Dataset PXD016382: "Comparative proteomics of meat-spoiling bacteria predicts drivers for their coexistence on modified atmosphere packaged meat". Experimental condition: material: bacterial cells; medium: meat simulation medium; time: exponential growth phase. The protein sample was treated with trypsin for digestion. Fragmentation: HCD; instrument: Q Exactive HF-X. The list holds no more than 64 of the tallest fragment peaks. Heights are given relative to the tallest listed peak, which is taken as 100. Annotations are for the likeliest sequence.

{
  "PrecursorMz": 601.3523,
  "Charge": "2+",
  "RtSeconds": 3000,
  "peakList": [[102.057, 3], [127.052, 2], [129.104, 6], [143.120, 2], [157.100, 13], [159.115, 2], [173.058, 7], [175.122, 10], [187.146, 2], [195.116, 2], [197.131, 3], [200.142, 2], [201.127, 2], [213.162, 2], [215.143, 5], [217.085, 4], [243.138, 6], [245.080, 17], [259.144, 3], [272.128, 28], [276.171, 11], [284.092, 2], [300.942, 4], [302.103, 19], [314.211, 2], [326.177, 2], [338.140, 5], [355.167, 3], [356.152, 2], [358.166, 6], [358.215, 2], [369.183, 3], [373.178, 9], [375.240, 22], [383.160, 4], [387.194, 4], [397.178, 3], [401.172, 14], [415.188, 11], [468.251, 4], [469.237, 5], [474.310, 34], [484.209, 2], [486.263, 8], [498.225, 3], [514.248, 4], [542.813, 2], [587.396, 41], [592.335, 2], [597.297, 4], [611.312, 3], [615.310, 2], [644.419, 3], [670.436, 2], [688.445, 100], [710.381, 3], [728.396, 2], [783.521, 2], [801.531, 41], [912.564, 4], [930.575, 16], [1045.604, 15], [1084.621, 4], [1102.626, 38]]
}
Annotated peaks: 688.445 = y6 | 801.531 = y7 | 587.396 = y5 | 1102.626 = y10 | 474.310 = y4 | 272.128 = b3 | 375.240 = y3 | 302.103 = internal GDE | 245.080 = internal DE | 930.575 = y8 | 1045.604 = y9 | 401.172 = b4 | 157.100 = b2 | 415.188 = internal GDEL | 276.171 = y2 | 175.122 = y1 | 373.178 = a4 | 173.058 = internal GD | 358.166 = internal DEL | 243.138 = internal EL | 129.104 = a2 | 215.143 = internal LT | 217.085 = internal DE-CO | 597.297 = b6-H2O | 383.160 = b4-H2O | 912.564 = y8-H2O | 1084.621 = y10-H2O | 259.144 = y2-NH3 | 710.381 = b7-H2O | 102.057 = imm. E | 197.131 = internal LT-H2O | 728.396 = b7 | 213.162 = internal LV | 201.127 = internal VT | 670.436 = y6-H2O | 783.521 = y7-H2O | 284.092 = internal GDE-H2O | 542.813 = y10-H2O++ | 358.215 = y3-NH3 | 314.211 = internal TLV | 615.310 = b6 | 187.146 = internal LT-CO
Suggested sequence: VGDELTLVVTR
Est. probability: 99%
Molecular formula: C52H92N14O18 | Calculated mass: 1200.6714 Da | Error: +15.5 ppm | Share of listed intensity explained: 88% | Bonds covered: 10 of 10 | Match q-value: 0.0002 | Protein: 30S ribosomal protein S1 (rpfA, A0A1D2LUN4) | Organism: Brochothrix thermosphacta | Order taken from the database: none